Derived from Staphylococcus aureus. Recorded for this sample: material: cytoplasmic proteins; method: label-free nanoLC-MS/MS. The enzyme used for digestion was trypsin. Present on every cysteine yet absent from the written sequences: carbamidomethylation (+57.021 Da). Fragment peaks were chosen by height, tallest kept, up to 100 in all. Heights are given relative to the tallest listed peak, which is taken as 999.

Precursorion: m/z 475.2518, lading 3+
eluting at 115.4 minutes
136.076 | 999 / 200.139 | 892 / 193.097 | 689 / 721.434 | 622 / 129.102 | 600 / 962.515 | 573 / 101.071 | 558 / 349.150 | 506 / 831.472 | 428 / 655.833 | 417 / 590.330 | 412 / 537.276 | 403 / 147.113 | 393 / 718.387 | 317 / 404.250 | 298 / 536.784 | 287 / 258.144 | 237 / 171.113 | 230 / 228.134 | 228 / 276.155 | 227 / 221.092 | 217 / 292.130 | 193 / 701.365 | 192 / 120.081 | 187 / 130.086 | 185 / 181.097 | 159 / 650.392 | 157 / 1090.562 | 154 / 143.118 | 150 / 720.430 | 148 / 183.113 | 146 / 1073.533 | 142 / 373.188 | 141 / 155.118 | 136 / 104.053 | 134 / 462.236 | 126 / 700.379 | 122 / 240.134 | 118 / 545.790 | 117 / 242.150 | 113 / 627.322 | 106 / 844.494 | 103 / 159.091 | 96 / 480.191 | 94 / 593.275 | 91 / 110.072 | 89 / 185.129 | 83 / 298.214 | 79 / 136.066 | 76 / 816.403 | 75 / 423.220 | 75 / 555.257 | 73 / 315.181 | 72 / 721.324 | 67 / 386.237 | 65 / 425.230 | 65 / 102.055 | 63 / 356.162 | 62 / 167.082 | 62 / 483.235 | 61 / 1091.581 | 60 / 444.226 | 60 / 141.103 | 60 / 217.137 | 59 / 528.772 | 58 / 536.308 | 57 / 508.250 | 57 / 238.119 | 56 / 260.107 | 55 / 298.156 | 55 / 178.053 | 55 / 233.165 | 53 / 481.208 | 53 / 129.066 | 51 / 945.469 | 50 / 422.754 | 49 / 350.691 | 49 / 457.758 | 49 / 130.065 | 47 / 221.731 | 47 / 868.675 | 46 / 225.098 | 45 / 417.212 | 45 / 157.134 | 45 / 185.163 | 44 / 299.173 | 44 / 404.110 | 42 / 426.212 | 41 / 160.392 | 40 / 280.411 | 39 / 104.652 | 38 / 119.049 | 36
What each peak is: 147.113 y1, 276.155 y2, 404.250 y3, 590.330 y4, 718.387 y5, 831.472 y6, 962.515 y7, 1090.562 y8, 545.790 y8(2+), 627.322 y9(2+), 655.833 y10(2+), 171.113 b2, 462.236 b4, 593.275 b5, 129.102 y1-H2O, 130.086 y1-NH3, 258.144 y2-H2O, 386.237 y3-H2O, 700.379 y5-H2O, 701.365 y5-NH3, 350.691 y5-H2O(2+), 536.784 y8-H2O(2+), 537.276 y8-NH3(2+), 444.226 b4-H2O, 816.403 b7-H2O, 143.118 a2, 193.097 internal-GY-CO, 221.092 internal-GY, 242.150 internal-LQ, 260.107 internal-QM, 292.130 internal-YQ, 315.181 internal-WK, 349.150 internal-GYQ, 373.188 internal-QML, 480.191 internal-GYQM, 101.071 imm Q, 102.055 imm E, 104.053 imm M, 136.076 imm Y, 159.091 imm W
Interpretation: IGYQMLQWKEK (near certain, 99%)
Modifications: none; Calculated monoisotopic mass: 1422.7330 Da; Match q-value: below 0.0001; Observed mass: 1422.734 Da; Residues the ladder does not order: none